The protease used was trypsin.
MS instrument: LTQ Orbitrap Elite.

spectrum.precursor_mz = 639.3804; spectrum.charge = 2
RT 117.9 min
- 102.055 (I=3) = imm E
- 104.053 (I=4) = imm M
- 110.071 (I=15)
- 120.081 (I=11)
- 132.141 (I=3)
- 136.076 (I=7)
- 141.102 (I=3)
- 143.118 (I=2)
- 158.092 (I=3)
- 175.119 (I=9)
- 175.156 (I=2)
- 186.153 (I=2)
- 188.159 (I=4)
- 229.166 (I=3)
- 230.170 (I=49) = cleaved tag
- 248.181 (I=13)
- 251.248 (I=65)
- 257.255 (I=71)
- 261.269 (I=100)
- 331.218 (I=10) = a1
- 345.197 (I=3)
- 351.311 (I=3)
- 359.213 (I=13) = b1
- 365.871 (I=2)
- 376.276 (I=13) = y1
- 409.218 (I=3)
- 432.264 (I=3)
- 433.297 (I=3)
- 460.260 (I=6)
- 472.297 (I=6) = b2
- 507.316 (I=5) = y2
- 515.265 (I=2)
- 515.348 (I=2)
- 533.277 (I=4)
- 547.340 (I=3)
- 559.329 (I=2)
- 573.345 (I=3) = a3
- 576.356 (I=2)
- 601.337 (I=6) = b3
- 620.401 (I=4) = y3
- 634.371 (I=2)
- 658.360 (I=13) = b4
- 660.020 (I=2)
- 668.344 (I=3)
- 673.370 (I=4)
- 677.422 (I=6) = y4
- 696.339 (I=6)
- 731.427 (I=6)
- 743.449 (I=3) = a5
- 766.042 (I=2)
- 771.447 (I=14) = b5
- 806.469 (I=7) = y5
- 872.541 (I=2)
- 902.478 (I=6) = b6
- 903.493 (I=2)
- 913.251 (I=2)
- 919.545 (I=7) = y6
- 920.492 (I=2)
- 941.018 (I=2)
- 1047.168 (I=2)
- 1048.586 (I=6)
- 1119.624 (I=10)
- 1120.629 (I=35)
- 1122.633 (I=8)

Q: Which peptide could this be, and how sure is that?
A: {"[TMT6plex]-EIEGLMK[TMT6plex]": "very strong, 99%"}

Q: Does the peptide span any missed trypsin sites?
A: No missed sites.

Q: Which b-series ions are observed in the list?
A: b1, b2, b3, b4, b5 and b6.